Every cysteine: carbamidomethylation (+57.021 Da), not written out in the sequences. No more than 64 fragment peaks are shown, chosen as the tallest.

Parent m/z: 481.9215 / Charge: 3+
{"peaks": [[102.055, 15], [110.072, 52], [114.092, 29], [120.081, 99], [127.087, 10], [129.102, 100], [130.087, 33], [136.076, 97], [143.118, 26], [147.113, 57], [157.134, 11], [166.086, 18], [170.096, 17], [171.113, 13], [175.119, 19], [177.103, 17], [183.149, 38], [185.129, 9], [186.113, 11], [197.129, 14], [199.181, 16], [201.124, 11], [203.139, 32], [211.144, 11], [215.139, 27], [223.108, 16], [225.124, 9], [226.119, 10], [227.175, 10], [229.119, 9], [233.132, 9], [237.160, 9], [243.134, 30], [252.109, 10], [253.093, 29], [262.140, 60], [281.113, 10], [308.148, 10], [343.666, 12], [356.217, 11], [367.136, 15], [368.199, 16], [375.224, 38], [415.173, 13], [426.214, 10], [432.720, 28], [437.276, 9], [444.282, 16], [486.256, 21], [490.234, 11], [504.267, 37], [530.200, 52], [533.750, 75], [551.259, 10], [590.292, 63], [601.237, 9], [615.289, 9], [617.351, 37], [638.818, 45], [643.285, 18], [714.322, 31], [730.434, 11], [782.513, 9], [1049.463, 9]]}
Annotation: [(102.055, "immonium E"), (110.072, "immonium H"), (129.102, "y1-H2O"), (130.087, "y1-NH3"), (136.076, "immonium Y"), (147.113, "y1"), (262.140, "y2"), (356.217, "int. LLE"), (367.136, "int. NHD"), (375.224, "y3"), (415.173, "b3"), (486.256, "y4-H2O"), (504.267, "y4"), (530.200, "b4"), (615.289, "a5"), (617.351, "y5"), (643.285, "b5"), (714.322, "b6"), (730.434, "y6")]
Candidate: YNHDIALLELDK (0.99)
Modified residues: none
Elemental formula: C65H102N16O21
Calculated mass: 1442.7405 Da
Error: +1.5 ppm
Share of listed intensity explained: 44%
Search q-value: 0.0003
Source protein: Coagulation factor IX (F9, F6RFT9)
Residues: 308-319
Species: Equus caballus
Neutral mass: 1442.743 Da
Order not fixed by the main ion series: Y1-H3

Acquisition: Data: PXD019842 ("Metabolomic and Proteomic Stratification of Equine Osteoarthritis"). Sampled organism(s): Equus caballus. The sample: material: synovial fluid; extract: ProteoMiner depleted. The sample was digested using trypsin. Mass spectrometer: Q Exactive.